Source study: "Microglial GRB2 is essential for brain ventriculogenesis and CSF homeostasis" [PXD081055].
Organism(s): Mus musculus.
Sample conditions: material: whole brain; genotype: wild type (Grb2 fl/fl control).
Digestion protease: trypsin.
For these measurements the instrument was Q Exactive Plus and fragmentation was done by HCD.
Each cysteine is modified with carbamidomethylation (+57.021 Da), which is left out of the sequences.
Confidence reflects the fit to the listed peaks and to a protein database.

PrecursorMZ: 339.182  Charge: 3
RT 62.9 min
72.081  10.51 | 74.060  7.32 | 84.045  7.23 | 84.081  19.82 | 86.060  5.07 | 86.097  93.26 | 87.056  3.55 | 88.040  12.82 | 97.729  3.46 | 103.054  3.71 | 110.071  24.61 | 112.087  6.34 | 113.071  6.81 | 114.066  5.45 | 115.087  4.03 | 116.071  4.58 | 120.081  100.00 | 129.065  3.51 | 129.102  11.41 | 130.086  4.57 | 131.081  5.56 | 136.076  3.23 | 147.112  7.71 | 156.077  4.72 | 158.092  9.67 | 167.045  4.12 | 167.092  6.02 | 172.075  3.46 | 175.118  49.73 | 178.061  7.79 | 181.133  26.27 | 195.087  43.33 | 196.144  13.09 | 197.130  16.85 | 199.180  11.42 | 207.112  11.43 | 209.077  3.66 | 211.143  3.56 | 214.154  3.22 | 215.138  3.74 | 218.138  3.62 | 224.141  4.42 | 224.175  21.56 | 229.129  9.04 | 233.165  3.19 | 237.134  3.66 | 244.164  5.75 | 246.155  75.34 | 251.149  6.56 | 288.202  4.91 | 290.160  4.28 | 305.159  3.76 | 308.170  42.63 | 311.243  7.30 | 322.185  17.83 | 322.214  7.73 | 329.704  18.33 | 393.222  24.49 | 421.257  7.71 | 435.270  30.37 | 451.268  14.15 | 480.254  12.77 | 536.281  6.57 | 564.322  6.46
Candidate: GHLLDSFAR
Confidence: confident
PTMs: none
Formula: C45H70N14O13
Protein: Xaa-Pro aminopeptidase 1 (Xpnpep1, Q6P1B1)
Protein positions: 465-473
Neutral mass: 1014.524 Da
Stretches of unproven order: G1-H2
Ion assignments:
m/z 86.097: Imm-L/I
m/z 88.040: Imm-D
m/z 110.071: Imm-H
m/z 112.087: Imm-R-NH3
m/z 120.081: Imm-F
m/z 158.092: y1-NH3
m/z 167.092: a2
m/z 175.118: y1
m/z 195.087: b2
m/z 229.129: y2-NH3
m/z 246.155: y2
m/z 251.149: internal HL
m/z 290.160: b3-H2O
m/z 308.170: b3
m/z 393.222: y3
m/z 421.257: b4
m/z 480.254: y4
m/z 536.281: b5